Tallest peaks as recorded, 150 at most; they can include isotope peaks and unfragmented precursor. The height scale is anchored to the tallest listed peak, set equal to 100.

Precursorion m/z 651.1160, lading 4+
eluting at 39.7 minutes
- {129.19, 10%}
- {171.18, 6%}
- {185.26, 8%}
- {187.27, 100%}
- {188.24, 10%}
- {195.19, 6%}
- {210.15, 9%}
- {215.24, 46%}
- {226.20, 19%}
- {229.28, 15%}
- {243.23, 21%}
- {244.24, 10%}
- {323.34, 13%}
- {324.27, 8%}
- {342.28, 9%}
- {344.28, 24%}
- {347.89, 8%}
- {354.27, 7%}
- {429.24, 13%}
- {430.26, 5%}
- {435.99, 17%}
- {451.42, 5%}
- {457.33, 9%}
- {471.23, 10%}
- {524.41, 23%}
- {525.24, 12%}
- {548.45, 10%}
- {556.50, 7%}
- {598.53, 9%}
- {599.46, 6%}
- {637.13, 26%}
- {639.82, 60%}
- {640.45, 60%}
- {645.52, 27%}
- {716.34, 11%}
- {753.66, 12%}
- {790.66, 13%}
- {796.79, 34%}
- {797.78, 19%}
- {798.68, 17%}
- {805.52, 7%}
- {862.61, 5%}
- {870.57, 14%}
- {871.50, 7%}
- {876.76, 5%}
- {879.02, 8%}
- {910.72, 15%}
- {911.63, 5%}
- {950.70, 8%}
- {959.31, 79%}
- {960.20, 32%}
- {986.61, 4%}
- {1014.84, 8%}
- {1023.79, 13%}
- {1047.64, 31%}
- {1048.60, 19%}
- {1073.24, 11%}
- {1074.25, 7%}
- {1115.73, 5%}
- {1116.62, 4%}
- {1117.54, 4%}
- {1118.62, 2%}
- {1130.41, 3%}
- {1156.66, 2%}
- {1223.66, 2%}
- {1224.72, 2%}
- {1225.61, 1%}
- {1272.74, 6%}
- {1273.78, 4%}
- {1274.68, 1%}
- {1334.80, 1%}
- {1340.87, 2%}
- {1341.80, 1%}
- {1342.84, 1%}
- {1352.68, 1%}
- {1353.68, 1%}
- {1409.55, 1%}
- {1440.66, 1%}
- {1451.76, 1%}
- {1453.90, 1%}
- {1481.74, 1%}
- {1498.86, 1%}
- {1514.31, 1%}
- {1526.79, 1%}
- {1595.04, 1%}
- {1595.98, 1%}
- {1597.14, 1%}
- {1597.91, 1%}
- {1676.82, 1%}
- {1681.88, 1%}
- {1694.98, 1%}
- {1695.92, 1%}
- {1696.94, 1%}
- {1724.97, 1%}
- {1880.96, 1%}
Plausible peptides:
* TIEIVEPPKPPQPQPQQPPQKPK [99%]
Modified residues: none
Error: +0.9 ppm
Share of listed intensity explained: 59%
Residues the ladder does not order: T1-I2, P8-Q12, P13-Q14, P18-Q20, K21-K23
Peak annotations: 347.89 is y(6)++; 950.70 is y(8); 1047.64 is y(9); 524.41 is y(9)++; 1272.74 is y(11); 637.13 is y(11)++; 910.72 is y(16)++; 959.31 is y(17)++; 639.82 is y(17)+++; 1023.79 is y(18)++; 1073.24 is y(19)++; 753.66 is y(20)+++; 796.79 is y(21)+++; 215.24 is b(2); 344.28 is b(3); 457.33 is b(4); 229.28 is b(4)++; 556.50 is b(5); 1115.73 is b(20)++; 129.19 is y(1)-H2O; 226.20 is y(2)-H2O; 354.27 is y(3)-H2O; 805.52 is y(7)-NH3; 1014.84 is y(18)-H2O++; 187.27 is a(2); 429.24 is a(4); 1048.60 is y(9) M+1; 1273.78 is y(11) M+1

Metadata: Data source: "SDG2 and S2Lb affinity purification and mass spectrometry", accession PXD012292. Sample from Arabidopsis thaliana. Sample details: material: seedlings; time: 10 days old. Digestion enzyme: trypsin. The measurements were made on Orbitrap Fusion. MS2 resolution: low (0.5 m/z tolerance).